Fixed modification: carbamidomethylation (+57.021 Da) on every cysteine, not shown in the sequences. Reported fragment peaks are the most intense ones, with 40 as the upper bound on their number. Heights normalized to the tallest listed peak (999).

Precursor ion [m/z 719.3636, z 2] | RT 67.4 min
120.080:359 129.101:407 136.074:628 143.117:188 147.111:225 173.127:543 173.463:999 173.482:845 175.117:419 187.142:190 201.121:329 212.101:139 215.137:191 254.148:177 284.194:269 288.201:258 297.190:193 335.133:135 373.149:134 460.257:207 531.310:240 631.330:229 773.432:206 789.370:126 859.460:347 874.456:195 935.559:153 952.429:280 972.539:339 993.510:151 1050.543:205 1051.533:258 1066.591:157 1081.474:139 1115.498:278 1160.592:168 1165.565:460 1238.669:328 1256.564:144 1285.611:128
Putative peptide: YNGMLSLQQDLR
Confidence in the match: 90%
Mods: none
Elemental formula: C61H100N18O20S
Calculated monoisotopic mass: 1436.7082 Da
Mass error: +3.1 ppm
Matched intensity: 20%
Bond coverage: 6 of 11
Peak labels: 136.07 [imm Y]; 175.12 [y1]; 288.20 [y2]; 335.13 [b3]; 859.46 [y7]; 972.54 [y8]; 1160.59 [y10]

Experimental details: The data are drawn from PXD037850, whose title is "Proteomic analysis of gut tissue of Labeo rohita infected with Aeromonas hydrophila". Sample species: Labeo rohita. The digesting enzyme was trypsin. Acquisition details: instrument Orbitrap Fusion, fragmentation HCD.